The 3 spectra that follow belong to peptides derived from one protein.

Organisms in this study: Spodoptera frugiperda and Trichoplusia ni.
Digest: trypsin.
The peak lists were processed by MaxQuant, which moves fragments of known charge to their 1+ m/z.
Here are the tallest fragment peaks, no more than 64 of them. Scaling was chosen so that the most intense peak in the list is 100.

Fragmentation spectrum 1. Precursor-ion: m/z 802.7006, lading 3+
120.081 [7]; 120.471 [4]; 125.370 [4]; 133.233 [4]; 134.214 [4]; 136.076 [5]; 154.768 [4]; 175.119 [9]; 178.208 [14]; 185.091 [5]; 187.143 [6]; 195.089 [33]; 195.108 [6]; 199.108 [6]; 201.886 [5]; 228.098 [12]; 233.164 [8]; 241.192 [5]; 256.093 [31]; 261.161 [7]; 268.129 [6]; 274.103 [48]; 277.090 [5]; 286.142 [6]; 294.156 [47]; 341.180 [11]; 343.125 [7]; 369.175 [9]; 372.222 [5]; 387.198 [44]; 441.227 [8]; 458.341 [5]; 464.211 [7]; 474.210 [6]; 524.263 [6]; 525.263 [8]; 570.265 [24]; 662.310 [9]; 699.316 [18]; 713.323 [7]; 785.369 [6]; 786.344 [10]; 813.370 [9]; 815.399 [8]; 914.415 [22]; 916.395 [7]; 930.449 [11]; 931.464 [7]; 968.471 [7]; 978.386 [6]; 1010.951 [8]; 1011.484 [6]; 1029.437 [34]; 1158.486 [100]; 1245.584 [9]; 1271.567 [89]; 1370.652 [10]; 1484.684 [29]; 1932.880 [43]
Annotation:
175.119 → y1 +R
387.198 → y3 +PD
524.263 → y4 +H
813.370 → y7 +TGM
914.415 → y8 +T
1029.437 → y9 +D
1158.486 → y10 +E
1271.567 → y11 +I
1370.652 → y12 +V
1484.684 → y13 +N
1932.880 → y17
274.103 → b3 +DGT
256.093 → b3-H2O
369.175 → b4-H2O
185.091 → int SP
199.108 → int PT
268.129 → int SPT-H2O
286.142 → int SPT
464.211 → int SYNV
662.310 → int PTSYNV
136.076 → imm(Y)
First choice: DGTISPTSYNVIEDTTGMHPDR (secure, 99%)

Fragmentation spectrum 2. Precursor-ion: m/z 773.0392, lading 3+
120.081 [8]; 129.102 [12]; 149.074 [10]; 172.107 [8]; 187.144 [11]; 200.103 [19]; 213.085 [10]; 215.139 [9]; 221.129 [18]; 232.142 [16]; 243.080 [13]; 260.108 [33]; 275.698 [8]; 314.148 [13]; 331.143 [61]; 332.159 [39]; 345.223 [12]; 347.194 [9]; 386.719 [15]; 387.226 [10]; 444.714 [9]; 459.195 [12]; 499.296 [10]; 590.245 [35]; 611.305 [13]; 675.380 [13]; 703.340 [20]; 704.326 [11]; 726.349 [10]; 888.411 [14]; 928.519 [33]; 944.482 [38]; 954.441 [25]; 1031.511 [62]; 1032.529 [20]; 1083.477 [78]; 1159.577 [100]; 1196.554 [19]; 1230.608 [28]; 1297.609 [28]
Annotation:
232.142 → y2 +GR
345.223 → y3 +I
675.380 → y7
386.719 → y8(2+) +P
944.482 → y10 +GD
1031.511 → y11 +S
1159.577 → y13 +GA
1230.608 → y14 +A
260.108 → b2 +MQ
331.143 → b3 +A
590.245 → b5 +MQ
703.340 → b6 +I
888.411 → b8 +GQ
243.080 → b2-NH3
172.107 → int QA-CO
200.103 → int QA
387.226 → int SSVI
First choice: MQAMQIGQAQAGASGDPGSSVIGR (secure, 99%)

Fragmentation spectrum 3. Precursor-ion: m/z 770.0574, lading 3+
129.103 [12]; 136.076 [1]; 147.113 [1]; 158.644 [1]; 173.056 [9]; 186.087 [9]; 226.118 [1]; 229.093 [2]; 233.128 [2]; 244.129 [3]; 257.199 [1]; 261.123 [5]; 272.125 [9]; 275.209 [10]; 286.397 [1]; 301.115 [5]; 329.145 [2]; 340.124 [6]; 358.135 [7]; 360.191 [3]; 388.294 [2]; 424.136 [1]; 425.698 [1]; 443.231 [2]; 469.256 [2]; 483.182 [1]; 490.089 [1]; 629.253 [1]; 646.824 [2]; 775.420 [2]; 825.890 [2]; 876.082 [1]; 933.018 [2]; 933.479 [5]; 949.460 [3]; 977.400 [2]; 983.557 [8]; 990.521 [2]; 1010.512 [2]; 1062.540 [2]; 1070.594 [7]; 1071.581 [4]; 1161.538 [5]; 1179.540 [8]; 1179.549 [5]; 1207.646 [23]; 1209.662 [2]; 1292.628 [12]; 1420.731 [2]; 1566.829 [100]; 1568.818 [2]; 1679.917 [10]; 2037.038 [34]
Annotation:
147.113 → y1 +K
275.209 → y2 +K
388.294 → y3 +I
983.557 → y8
1070.594 → y9 +S
1207.646 → y10 +H
1566.829 → y13 +PYV
1679.917 → y14 +I
990.521 → y17(2+) +DGQ
2037.038 → y18 +G
173.056 → b2 +DG
272.125 → b3 +V
329.145 → b4 +G
629.253 → b7 +DGQ
129.103 → y1-H2O
257.199 → y2-H2O
1010.512 → y18-NH3(2+)
483.182 → b6-H2O
244.129 → a3
186.087 → int GQ
233.128 → int PY-CO
261.123 → int PY
301.115 → int DGQ
358.135 → int GDGQ
360.191 → int PYV
136.076 → imm(Y)
First choice: DGVGDGQIPYVHSHEVTEIKK (secure, 99%)

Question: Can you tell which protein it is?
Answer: Piwi-like protein Siwi (LOC113497222, A0A7E5VWI4, Trichoplusia ni).

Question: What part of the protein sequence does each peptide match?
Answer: MQAMQIGQAQAGASGDPGSSVIGR (97-120), DGVGDGQIPYVHSHEVTEIKK (744-764), DGTISPTSYNVIEDTTGMHPDR (828-849).

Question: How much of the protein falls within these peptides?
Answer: Covered: 67 of 903 residues = 7%.